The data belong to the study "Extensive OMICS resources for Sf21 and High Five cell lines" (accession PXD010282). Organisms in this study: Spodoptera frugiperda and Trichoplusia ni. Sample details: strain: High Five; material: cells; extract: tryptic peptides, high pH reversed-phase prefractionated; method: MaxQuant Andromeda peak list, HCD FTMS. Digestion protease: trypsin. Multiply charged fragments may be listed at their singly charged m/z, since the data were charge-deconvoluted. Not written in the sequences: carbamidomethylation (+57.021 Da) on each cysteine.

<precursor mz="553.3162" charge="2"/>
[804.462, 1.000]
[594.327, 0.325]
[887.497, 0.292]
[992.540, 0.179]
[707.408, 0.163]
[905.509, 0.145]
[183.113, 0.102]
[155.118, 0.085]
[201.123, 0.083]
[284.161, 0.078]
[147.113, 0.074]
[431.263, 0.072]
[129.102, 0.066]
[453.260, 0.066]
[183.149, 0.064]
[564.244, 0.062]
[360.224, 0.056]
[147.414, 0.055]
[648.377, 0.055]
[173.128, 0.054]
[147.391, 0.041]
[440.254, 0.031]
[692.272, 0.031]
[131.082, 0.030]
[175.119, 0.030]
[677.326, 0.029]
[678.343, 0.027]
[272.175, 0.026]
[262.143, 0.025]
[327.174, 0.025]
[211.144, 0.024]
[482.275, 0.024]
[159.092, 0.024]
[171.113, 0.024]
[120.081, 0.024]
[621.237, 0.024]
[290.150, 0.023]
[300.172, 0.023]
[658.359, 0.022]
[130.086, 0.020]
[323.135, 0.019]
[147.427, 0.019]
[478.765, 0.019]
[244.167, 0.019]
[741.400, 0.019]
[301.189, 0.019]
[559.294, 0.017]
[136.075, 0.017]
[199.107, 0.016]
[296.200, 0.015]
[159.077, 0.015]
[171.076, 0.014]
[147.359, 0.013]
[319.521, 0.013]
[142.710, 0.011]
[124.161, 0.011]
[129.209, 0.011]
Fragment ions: {"804.462": "y8", "594.327": "y6", "887.497": "y9-H2O", "992.540": "y10", "707.408": "y7", "905.509": "y9", "183.113": "b2-H2O", "201.123": "b2", "284.161": "b3-H2O", "147.113": "y1", "431.263": "y5", "129.102": "y1-H2O", "453.260": "y9(2+)", "183.149": "internal PI-CO", "360.224": "y4", "173.128": "a2", "211.144": "internal PI", "171.113": "internal TP-CO", "130.086": "y1-NH3", "136.075": "imm. Y", "199.107": "internal TP"}
Top hit: ISTPIYAGGVK
Est. probability: 99%
Formula: C51H84N12O15
Calculated mass: 1104.6179 Da
Bonds covered: 8 of 10
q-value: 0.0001
Order not shown by the fragments: G8-V10